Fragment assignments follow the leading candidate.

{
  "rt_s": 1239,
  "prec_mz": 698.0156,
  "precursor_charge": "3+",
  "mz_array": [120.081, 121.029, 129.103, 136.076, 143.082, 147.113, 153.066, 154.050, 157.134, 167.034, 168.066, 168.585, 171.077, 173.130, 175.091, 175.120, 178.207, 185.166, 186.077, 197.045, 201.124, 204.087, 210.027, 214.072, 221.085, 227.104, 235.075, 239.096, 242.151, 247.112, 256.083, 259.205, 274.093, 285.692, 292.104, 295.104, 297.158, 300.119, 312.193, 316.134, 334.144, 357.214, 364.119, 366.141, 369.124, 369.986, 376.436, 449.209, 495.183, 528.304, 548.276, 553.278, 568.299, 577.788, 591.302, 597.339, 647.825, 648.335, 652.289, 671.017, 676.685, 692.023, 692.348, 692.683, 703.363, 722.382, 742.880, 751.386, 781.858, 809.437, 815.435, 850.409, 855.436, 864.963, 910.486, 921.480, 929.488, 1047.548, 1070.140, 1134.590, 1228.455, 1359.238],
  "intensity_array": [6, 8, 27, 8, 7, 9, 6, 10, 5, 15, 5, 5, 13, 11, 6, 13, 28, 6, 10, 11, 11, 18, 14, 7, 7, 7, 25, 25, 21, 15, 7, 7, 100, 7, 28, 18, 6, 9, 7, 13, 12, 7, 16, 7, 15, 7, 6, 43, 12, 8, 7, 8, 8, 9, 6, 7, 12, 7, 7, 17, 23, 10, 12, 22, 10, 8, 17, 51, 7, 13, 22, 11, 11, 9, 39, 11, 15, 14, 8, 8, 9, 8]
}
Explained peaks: y1 at 175.120; y6 at 809.437; y7 at 910.486; y8 at 1047.548; y13²⁺ at 751.386; y14²⁺ at 815.435; y15²⁺ at 864.963; y16²⁺ at 929.488; b2 at 235.075; b3 at 364.119; y13-NH3²⁺ at 742.880; b2-CH4SO at 171.077; b3-CH4SO at 300.119; precursor-CH4SO³⁺ at 676.685; precursor-NH3³⁺ at 692.348; int PAQ at 297.158; int EVK at 357.214; imm Y at 136.076; precursor-NH3³⁺+i at 692.683
ID: SM(+15.99)EVKPAQASHTNYLLMR, almost certain
Mods: oxidation on M2
Elemental formula: C89H146N26O28S2
Monoisotopic mass: 2091.0241 Da
Matched intensity: 30%
Bonds covered: 8 of 17
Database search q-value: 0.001
Taxon: Homo sapiens

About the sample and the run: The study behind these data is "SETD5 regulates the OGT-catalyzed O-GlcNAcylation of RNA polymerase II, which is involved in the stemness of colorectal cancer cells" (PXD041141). Biological source: Homo sapiens. Recorded for this sample: material: cells; genotype: overexpression of Flag-tagged SETD5 and OGT; treatment: Thiamet-G (OGA inhibitor); extract: anti-FLAG immunoprecipitation, SETD5 gel band in-gel tryptic digest. Protein digestion was performed with trypsin. The measurements used Orbitrap Fusion Lumos as the mass spectrometer and HCD for fragmentation.